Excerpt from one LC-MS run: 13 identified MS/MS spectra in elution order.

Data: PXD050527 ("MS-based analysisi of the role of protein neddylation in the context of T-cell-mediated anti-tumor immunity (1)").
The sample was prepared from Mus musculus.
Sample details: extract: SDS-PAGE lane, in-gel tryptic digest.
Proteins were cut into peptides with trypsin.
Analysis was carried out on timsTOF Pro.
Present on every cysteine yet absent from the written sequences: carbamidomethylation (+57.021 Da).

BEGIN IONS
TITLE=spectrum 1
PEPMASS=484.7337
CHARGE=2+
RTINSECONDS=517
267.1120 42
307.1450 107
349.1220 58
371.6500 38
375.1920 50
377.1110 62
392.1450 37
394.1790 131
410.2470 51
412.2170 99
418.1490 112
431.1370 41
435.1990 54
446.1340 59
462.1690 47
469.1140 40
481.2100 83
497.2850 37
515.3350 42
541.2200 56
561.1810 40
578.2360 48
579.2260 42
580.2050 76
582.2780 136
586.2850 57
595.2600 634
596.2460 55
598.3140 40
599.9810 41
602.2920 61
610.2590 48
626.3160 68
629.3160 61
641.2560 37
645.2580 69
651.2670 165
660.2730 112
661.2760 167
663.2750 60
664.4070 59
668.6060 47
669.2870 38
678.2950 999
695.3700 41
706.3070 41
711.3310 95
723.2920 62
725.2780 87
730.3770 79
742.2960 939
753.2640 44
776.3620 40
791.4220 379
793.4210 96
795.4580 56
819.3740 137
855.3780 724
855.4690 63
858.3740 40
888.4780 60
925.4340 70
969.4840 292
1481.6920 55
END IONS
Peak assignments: y2 = 307.1450, y3 = 394.1790, y4 = 481.2100, y5 = 595.2600, y6 = 742.2960, y6²⁺ = 371.6500, y7 = 855.3780, y5-NH3 = 578.2360, y6-CH4SO = 678.2950, y6-NH3 = 725.2780, internal-M[Oxidation]NS = 349.1220
Peptide matches:
  LLM[Oxidation]NSSCK [confident]
Modifications: oxidation on M3
Molecular formula: C38H69N11O14S2
Precursor error: +6.4 ppm
Bonds covered: 6 of 7
Protein: TNFAIP3-interacting protein 1 (Tnip1, Q9WUU8)
Precursor neutral mass: 967.453 Da

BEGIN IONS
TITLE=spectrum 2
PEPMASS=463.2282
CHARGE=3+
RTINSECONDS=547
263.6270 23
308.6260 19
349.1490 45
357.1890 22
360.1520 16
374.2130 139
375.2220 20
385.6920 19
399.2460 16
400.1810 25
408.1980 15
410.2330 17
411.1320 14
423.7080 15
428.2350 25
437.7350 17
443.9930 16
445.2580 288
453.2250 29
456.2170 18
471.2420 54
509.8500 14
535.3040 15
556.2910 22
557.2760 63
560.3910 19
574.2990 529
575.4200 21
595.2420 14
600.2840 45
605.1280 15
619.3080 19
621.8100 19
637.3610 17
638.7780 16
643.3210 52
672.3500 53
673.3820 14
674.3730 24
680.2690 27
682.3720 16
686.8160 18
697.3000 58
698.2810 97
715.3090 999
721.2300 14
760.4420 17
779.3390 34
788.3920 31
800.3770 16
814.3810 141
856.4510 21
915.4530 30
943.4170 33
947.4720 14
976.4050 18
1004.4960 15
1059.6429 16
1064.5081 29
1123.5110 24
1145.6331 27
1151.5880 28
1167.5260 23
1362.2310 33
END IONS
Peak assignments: y3 = 374.2130, y4 = 445.2580, y5 = 574.2990, y6 = 673.3820, y7 = 788.3920, b4 = 471.2420, b5 = 600.2840, b6 = 715.3090, b7 = 814.3810, b8 = 943.4170, y3-NH3 = 357.1890, y4-NH3 = 428.2350, y5-H2O = 556.2910, y5-NH3 = 557.2760, y7-H2O²⁺ = 385.6920, b4-H2O = 453.2250, b6-H2O = 697.3000, b6-NH3 = 698.2810, b6-H2O²⁺ = 349.1490
Peptide matches:
  QRADEDVEAAQR [probable]
Modifications: none
Molecular formula: C54H90N20O23
Precursor error: +10.1 ppm
Bonds covered: 6 of 11
Protein: Differentially expressed in FDCP 6 (Def6, Q8C2K1)
Precursor neutral mass: 1386.663 Da

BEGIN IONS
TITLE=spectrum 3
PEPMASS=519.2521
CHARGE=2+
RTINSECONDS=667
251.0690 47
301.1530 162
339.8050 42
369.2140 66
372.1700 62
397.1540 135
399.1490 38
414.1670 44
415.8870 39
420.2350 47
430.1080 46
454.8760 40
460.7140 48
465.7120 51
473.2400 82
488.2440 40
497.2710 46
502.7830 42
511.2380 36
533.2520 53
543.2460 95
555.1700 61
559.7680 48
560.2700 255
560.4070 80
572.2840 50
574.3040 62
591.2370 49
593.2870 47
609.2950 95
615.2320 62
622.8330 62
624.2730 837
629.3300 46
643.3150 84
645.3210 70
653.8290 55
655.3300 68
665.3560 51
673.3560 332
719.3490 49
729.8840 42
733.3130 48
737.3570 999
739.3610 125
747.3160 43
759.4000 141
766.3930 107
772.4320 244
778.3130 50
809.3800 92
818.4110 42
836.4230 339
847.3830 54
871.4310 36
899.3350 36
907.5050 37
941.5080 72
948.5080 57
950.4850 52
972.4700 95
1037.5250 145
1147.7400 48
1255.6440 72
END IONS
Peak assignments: y5 = 624.2730, y6 = 737.3570, y7 = 836.4230, b3 = 301.1530, y5-CH4SO = 560.2700, y6-CH4SO = 673.3560, y6-H2O = 719.3490, y7-H2O = 818.4110
Peptide matches:
  SNVLSNEM[Oxidation]K [probable]
Modifications: oxidation on M8
Molecular formula: C41H72N12O17S
Precursor error: +3.6 ppm
Bonds covered: 3 of 8
Protein: Structural maintenance of chromosomes protein 4 (Smc4, Q8CG47)
Precursor neutral mass: 1036.490 Da

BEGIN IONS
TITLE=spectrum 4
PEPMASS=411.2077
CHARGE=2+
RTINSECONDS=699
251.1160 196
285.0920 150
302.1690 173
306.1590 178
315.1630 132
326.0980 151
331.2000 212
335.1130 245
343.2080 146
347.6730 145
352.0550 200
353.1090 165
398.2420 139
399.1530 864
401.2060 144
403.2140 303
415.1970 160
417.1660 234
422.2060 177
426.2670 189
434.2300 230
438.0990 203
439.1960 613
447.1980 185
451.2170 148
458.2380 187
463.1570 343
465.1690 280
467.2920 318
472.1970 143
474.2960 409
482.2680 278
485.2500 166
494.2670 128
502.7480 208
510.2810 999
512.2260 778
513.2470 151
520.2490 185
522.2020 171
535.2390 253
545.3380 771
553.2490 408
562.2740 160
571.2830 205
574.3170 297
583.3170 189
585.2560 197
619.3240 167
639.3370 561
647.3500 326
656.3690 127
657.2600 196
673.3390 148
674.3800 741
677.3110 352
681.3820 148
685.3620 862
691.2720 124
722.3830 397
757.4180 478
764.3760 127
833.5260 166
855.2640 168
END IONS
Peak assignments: y4 = 474.2960, y5 = 545.3380, y6 = 674.3800, b4 = 463.1570, y6-H2O = 656.3690, b4-CH4SO = 399.1530
Peptide matches:
  M[Oxidation]EADLVK [probable]
Modifications: oxidation on M1
Molecular formula: C34H60N8O13S
Precursor error: +1.0 ppm
Bonds covered: 4 of 6
Protein: Glutamine--tRNA ligase (Qars1, Q8BML9)
Precursor neutral mass: 820.401 Da

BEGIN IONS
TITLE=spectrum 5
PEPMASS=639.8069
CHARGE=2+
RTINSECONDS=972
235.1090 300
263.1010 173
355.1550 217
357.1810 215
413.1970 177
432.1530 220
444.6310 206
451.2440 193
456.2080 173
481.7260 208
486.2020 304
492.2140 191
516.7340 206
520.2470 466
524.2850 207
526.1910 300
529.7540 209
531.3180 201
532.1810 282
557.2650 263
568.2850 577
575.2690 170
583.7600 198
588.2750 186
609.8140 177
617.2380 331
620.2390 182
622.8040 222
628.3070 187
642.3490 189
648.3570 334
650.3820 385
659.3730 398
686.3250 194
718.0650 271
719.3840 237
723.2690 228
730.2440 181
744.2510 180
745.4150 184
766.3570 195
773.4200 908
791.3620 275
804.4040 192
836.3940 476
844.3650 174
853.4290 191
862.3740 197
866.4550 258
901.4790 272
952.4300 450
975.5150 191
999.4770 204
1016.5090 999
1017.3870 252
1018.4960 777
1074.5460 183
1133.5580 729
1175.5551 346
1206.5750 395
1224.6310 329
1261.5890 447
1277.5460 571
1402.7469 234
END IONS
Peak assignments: y5 = 531.3180, y6 = 659.3730, y7 = 773.4200, y8 = 901.4790, y8²⁺ = 451.2440, y9 = 1016.5090, b2 = 263.1010, b5 = 620.2390, y6-NH3 = 642.3490, y9-NH3 = 999.4770, a2 = 235.1090
Peptide matches:
  DFDQNQGEVVK [confident]
Modifications: none
Molecular formula: C54H83N15O21
Precursor error: +8.2 ppm
Bonds covered: 5 of 10
Protein: Proto-oncogene tyrosine-protein kinase LCK (Lck, P06240)
Precursor neutral mass: 1277.599 Da

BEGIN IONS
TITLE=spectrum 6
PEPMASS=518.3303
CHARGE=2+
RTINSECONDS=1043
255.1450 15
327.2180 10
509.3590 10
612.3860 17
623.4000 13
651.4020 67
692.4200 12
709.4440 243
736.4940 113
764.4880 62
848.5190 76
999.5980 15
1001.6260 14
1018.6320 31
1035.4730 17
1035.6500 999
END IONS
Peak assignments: y5 = 612.3860, y6 = 709.4440, b3 = 327.2180, b6 = 651.4020, b7 = 764.4880, y2-NH3 = 255.1450, y6-NH3 = 692.4200, y7-NH3 = 848.5190, a7 = 736.4940, p = 1035.6500
Peptide matches:
  AVRPLNLPR [confident]
Modifications: none
Molecular formula: C46H82N16O11
Precursor error: +10.8 ppm
Bonds covered: 4 of 8
Precursor neutral mass: 1034.646 Da

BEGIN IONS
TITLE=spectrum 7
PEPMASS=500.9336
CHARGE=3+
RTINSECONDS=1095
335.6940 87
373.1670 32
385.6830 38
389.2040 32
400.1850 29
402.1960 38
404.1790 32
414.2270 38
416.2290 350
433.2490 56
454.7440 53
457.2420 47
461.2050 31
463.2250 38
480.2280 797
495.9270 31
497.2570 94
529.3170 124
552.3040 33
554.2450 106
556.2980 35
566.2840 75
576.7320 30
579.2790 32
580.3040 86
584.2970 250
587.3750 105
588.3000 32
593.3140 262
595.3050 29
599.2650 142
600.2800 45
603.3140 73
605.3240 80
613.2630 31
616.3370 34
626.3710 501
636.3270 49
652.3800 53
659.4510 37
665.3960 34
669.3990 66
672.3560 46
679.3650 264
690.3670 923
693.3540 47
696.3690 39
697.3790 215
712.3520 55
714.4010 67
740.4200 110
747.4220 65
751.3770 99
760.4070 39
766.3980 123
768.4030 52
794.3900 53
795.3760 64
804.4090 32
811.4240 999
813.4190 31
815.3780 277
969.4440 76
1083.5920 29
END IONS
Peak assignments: y4 = 480.2280, y5 = 593.3140, y6 = 690.3670, y7 = 804.4090, b4 = 497.2570, b5 = 584.2970, b6 = 697.3790, b7 = 811.4240, b8²⁺ = 454.7440, y4-CH4SO = 416.2290, y5-CH4SO = 529.3170, y6-CH4SO = 626.3710, y6-H2O = 672.3560, b5-H2O = 566.2840, b6-H2O = 679.3650, b7-CH4SO = 747.4220, b7-NH3 = 794.3900, a5 = 556.2980
Peptide matches:
  VLHM[Oxidation]SLNPISM[Oxidation]AR [confident]
Modifications: oxidation on M4 and oxidation on M11
Molecular formula: C63H109N19O19S2
Precursor error: +13.4 ppm
Bonds covered: 6 of 12
Protein: Mitotic spindle assembly checkpoint protein MAD1 (Mad1l1, Q9WTX8)
Precursor neutral mass: 1499.779 Da

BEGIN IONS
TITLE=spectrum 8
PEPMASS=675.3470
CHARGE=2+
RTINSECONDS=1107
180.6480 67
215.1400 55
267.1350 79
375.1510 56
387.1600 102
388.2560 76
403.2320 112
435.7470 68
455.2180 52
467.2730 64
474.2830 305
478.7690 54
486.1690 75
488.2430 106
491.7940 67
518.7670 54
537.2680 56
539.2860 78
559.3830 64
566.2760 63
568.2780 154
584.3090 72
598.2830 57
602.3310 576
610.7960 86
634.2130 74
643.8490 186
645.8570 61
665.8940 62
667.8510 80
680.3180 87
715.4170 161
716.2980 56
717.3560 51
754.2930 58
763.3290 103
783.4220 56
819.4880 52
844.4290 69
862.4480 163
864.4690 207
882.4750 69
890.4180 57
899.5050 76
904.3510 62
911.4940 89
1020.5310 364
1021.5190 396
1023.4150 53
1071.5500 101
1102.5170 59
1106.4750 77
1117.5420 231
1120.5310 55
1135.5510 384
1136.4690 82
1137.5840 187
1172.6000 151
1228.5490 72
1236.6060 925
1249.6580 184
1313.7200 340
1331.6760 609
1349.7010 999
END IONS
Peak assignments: y3 = 403.2320, y5 = 602.3310, y6 = 715.4170, y7 = 862.4480, y9 = 1020.5310, y10 = 1135.5510, y10²⁺ = 568.2780, y11 = 1236.6060, b2 = 215.1400, b5 = 488.2430, y5-H2O = 584.3090, y7-H2O = 844.4290, y8-CH4SO = 899.5050, y10-CH4SO = 1071.5500, y10-H2O = 1117.5420, y11-CH4SO = 1172.6000
Peptide matches:
  ITDGTM[Oxidation]LQAVER [confident]
Modifications: oxidation on M6
Molecular formula: C55H96N16O21S
Precursor error: +10.2 ppm
Bonds covered: 7 of 11
Protein: Coatomer subunit gamma-2 (Copg2, Q9QXK3)
Precursor neutral mass: 1348.679 Da

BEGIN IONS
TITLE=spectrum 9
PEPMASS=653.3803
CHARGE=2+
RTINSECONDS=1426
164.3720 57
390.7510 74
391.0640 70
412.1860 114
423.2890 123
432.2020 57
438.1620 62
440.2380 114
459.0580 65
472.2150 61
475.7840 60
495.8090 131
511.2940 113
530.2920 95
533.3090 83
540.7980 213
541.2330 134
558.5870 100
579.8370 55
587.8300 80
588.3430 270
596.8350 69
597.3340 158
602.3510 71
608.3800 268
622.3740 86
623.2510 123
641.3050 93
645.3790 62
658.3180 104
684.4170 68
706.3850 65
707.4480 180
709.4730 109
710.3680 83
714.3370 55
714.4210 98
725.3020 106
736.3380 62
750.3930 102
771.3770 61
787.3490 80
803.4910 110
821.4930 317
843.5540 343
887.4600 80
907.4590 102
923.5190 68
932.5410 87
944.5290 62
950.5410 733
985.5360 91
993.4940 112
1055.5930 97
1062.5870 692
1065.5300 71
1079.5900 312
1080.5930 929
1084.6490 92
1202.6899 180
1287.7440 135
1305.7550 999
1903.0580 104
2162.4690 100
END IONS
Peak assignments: y5 = 608.3800, y6 = 707.4480, y7 = 821.4930, y8 = 950.5410, y9 = 1079.5900, y10²⁺ = 596.8350, y10-H2O²⁺ = 587.8300, p = 1305.7550
Peptide matches:
  LLEENVSVFKK [confident]
Modifications: none
Molecular formula: C60H100N14O18
Precursor error: +9.2 ppm
Bonds covered: 6 of 10
Protein: Structural maintenance of chromosomes protein 4 (Smc4, Q8CG47)
Precursor neutral mass: 1304.746 Da

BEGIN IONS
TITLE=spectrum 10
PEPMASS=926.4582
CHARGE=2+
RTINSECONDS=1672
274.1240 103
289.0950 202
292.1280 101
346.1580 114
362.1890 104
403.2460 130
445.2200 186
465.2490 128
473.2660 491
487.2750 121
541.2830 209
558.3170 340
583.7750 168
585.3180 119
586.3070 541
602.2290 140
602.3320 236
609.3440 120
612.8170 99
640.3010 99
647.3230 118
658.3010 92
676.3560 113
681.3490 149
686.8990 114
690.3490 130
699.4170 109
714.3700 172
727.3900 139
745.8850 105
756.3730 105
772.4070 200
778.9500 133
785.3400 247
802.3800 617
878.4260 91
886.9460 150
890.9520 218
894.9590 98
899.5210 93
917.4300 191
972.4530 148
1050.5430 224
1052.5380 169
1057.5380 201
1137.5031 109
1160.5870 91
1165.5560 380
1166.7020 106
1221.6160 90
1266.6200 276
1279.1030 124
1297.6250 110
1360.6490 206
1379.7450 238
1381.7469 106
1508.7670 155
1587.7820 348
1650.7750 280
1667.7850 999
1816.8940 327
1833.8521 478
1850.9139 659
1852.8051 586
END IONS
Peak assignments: y5 = 602.3320, y9 = 1050.5430, y10 = 1165.5560, y11 = 1266.6200, y12²⁺ = 690.3490, y14 = 1667.7850, y15²⁺ = 890.9520, b5 = 586.3070, b7 = 802.3800, b10 = 1137.5031, y12-H2O²⁺ = 681.3490, y14-NH3 = 1650.7750, b7-NH3 = 785.3400, b9-H2O = 972.4530, b12-H2O = 1360.6490
Peptide matches:
  ALCQITDSTM[Oxidation]LQAVER [probable]
Modifications: oxidation on M10
Molecular formula: C75H130N22O28S2
Precursor error: +8.2 ppm
Bonds covered: 8 of 15
Protein: Coatomer subunit gamma-1 (Copg1, Q9QZE5)
Precursor neutral mass: 1850.902 Da

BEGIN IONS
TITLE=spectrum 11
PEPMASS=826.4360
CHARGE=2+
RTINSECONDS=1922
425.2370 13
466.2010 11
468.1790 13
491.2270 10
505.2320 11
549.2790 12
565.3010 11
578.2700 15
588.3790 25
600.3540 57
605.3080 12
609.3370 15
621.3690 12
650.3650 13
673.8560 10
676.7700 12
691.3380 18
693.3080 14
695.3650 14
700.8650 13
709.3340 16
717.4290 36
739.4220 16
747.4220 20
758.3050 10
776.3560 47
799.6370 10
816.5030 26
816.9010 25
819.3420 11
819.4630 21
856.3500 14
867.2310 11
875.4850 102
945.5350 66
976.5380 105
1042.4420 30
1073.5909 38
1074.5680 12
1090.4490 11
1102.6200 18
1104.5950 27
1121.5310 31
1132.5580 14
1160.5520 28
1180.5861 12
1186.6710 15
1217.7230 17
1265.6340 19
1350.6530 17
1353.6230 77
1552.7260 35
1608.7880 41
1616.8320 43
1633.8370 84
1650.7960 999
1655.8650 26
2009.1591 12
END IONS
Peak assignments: y5 = 588.3790, y6 = 717.4290, y7 = 816.5030, y8 = 945.5350, y9 = 1073.5909, y10 = 1186.6710, b4 = 466.2010, b7-NH3 = 819.3420, b10-NH3 = 1160.5520
Peptide matches:
  YSNTLQEVELTVQK [probable]
Modifications: none
Molecular formula: C72H118N18O26
Precursor error: +6.6 ppm
Bonds covered: 6 of 13
Protein: Granzyme B(G,H) (Gzmb, P04187)
Precursor neutral mass: 1650.857 Da

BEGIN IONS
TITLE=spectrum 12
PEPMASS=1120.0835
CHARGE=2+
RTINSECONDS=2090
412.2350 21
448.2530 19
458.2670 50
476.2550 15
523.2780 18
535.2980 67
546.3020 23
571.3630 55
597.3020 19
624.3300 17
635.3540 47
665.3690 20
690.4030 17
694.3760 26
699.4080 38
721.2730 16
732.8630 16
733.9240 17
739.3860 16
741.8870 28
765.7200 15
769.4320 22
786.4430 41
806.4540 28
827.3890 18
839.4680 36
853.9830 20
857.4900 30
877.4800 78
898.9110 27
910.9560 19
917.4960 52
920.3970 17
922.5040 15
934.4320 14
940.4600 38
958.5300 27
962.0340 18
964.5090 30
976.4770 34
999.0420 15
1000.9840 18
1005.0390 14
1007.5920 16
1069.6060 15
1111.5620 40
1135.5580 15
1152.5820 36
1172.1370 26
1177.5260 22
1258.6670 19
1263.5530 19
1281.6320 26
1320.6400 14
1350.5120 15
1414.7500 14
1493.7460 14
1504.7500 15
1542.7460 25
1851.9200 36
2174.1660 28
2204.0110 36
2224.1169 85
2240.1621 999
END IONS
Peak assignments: y4 = 448.2530, y5 = 535.2980, y8 = 806.4540, y9 = 877.4800, y11 = 1152.5820, y12 = 1281.6320, b5 = 458.2670, b7 = 699.4080, b8 = 786.4430, b9 = 857.4900, b10 = 958.5300, b15 = 1504.7500, y11-NH3 = 1135.5580, y19-H2O²⁺ = 976.4770, b8-NH3 = 769.4320, b9-H2O = 839.4680, p-NH3²⁺ = 1111.5620
Peptide matches:
  GLVSTLQSATEQM[Oxidation]AATVSSSVR [probable]
Modifications: oxidation on M13
Molecular formula: C91H159N27O36S
Precursor error: +16.2 ppm
Bonds covered: 11 of 21
Protein: Enhancer of mRNA-decapping protein 4 (Edc4, Q3UJB9)
Precursor neutral mass: 2238.152 Da

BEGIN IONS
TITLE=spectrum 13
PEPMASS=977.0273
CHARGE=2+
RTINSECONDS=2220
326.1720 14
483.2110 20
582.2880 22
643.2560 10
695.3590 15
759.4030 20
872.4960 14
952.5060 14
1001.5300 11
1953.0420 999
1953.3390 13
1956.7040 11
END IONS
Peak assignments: y7 = 759.4030, y8 = 872.4960, y9 = 1001.5300, b4 = 483.2110, b5 = 582.2880, b6 = 695.3590, b8 = 952.5060, a3 = 326.1720
Peptide matches:
  [Gln->pyro-Glu]-QEIEVLKEEIGNAQLEK [probable]
Modifications: cyclisation to pyroglutamate on the N-terminus
Molecular formula: C85H141N21O31
Precursor error: +15.3 ppm
Bonds covered: 6 of 16
Protein: Kinectin (Ktn1, Q61595)
Precursor neutral mass: 1952.040 Da